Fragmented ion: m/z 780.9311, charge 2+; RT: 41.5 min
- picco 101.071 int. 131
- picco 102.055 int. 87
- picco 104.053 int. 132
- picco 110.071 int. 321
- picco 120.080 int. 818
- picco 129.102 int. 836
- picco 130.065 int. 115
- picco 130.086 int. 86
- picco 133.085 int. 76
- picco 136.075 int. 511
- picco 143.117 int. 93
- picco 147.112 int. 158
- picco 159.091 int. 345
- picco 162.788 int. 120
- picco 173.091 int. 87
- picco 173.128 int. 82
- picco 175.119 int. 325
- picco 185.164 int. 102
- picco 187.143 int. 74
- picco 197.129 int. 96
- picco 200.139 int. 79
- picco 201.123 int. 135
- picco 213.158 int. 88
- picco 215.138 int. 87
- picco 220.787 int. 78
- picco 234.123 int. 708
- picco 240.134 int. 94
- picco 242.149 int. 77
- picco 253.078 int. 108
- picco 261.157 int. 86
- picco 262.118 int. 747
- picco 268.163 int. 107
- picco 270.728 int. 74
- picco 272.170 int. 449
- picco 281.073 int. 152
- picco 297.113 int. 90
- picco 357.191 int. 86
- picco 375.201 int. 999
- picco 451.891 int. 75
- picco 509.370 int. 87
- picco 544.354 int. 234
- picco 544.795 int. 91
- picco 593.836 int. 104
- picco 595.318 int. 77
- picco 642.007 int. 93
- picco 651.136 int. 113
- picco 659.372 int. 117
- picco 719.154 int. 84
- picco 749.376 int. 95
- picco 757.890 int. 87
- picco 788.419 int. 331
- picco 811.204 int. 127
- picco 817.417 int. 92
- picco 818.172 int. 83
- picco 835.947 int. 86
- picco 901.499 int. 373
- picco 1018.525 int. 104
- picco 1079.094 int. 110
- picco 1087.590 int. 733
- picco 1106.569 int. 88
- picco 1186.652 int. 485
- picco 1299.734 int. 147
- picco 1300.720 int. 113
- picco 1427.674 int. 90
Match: NFIVWLEDQKIR
Estimated probability: 0.99
Molecular formula: C73H113N19O19
Calculated mass: 1559.8460 Da
Precursor mass error: +1.0 ppm
Share of listed intensity explained: 54%
Backbone bonds with an ion: 8 of 11
Neutral mass: 1559.848 Da
Fragment matches: immonium Q at 101.071; immonium E at 102.055; immonium F at 120.080; immonium W at 159.091; y1+ at 175.119; IV-CO internal at 185.164; IV internal at 213.158; a2+ at 234.123; FI internal at 261.157; b2+ at 262.118; b3-H2O+ at 357.191; b3+ at 375.201; y4+ at 544.354; y9++ at 593.836; y5+ at 659.372; y6+ at 788.419; y7+ at 901.499; y8+ at 1087.590; y9+ at 1186.652; y10+ at 1299.734

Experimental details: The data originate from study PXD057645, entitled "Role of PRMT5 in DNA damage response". This one is from Homo sapiens. Sample conditions: treatment: untreated. The enzyme used for digestion was trypsin. MS instrument: Orbitrap Exploris 240 | fragmentation: HCD.